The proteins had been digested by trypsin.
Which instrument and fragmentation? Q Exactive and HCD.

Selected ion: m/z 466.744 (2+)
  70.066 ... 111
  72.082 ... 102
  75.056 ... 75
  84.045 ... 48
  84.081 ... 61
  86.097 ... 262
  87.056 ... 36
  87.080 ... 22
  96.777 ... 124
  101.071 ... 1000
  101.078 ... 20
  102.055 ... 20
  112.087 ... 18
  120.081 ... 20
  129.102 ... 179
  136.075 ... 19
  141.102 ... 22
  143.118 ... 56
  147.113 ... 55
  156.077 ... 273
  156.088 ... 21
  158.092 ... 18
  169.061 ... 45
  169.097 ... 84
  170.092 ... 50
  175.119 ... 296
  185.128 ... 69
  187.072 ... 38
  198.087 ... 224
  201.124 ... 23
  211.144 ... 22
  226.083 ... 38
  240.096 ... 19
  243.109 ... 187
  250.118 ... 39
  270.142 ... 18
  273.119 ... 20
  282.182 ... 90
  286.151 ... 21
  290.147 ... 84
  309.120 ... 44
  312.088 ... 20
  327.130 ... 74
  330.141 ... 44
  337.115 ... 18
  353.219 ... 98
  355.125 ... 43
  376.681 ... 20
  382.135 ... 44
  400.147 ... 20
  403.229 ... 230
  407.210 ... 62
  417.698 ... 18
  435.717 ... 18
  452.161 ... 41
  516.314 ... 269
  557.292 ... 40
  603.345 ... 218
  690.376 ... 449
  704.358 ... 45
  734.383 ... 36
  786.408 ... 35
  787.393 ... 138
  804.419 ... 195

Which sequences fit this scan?
[Carbamidomethyl]-ANSSLLDR (85%)

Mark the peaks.
ion	m/z
a1	101.071
y6	690.376
y1	175.119
y4	516.314
immonium L/I	86.097
y3	403.229
y5	603.345
y7	804.419
b2	243.109
y7-17	787.393
y2	290.147
b3	330.141
b2-17	226.083
immonium N	87.056
y7-18	786.408
internal SL	201.124
y2-17	273.119
b4-17	400.147
immonium R-17	112.087
y1-17	158.092